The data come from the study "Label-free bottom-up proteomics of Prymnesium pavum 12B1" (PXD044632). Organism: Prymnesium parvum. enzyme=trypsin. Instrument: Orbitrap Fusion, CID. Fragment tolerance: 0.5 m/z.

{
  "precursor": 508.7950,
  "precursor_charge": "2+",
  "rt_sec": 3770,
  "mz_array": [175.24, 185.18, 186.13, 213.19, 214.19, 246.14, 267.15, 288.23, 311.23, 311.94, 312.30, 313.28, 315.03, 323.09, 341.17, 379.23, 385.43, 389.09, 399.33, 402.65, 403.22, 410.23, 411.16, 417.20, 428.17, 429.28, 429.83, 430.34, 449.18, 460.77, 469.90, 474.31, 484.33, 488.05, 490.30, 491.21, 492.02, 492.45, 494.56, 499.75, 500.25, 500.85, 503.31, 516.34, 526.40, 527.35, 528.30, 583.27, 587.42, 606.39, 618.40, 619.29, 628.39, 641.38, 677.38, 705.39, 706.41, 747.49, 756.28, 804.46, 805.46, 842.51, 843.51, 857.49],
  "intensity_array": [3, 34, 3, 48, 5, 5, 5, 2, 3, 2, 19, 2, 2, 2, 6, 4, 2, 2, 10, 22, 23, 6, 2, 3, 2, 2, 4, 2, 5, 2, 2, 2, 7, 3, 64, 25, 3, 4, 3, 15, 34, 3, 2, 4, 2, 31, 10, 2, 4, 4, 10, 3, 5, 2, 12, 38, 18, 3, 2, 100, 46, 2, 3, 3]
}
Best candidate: LVVSQPFAR
Probability: 99%
Runners-up: nothing close
Modifications: none
Molecular formula: C47H77N13O12
Precursor error: -5.9 ppm
Matched intensity: 75%
Backbone bonds with an ion: 6 of 8
Protein: asparagine--tRNA ligase (AB1Y20_001835, A0AB34KAM8)
Order taken from the database: L1-V2, P6-F7
Explained peaks:
* 175.24 = y1
* 185.18 = a2
* 213.19 = b2
* 246.14 = y2
* 312.30 = b3
* 399.33 = b4
* 402.65 = y7++
* 490.30 = y4
* 491.21 = y4 13C
* 500.25 = prec-H2O++
* 527.35 = b5
* 528.30 = b5 13C
* 606.39 = b6-H2O
* 618.40 = y5
* 619.29 = y5 13C
* 705.39 = y6
* 706.41 = y6 13C
* 804.46 = y7
* 805.46 = y7 13C
* 842.51 = b8